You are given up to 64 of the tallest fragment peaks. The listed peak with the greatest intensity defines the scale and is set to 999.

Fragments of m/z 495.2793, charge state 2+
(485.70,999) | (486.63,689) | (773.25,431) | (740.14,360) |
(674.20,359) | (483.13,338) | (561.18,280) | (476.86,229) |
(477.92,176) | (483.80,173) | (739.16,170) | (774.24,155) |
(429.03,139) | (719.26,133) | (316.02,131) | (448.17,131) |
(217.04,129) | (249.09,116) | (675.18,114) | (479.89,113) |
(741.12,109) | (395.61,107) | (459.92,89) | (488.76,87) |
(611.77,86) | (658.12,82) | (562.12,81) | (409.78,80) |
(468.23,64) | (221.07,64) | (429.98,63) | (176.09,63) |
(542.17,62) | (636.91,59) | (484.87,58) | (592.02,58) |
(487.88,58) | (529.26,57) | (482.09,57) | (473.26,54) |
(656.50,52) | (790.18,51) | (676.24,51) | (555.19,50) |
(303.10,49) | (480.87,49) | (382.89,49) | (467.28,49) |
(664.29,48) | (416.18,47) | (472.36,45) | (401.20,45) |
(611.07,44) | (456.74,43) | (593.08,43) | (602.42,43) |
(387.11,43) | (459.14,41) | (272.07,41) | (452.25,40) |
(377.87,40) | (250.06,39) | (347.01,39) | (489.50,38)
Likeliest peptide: TDVILTAEK (confidence 99%)
Mass error: -0.0 ppm | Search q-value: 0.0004 | Protein match: Uncharacterized protein (KP509_07G024100, A0A8T2UD74) | Location: 207-215 | Species: Ceratopteris richardii | Neutral mass: 988.544 Da | Stretches of unproven order: T1-D2, A7-K9
Interpreted peaks:
  217.04 b2+
  316.02 b3+
  347.01 y3+
  429.03 b4+
  448.17 y4+
  542.17 b5+
  561.18 y5+
  562.12 y5+ iso1
  674.20 y6+
  675.18 y6+ iso1
  773.25 y7+
  774.24 y7+ iso1

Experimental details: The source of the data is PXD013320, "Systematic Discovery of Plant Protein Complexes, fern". Taxon: Ceratopteris richardii. Experimental condition: run type: fraction series; material: frond extract; extract: native extract, size exclusion chromatography. Peptides were generated by digestion with trypsin. Data acquired on Orbitrap Fusion. Fragment masses are of low resolution, good to about 0.5 m/z.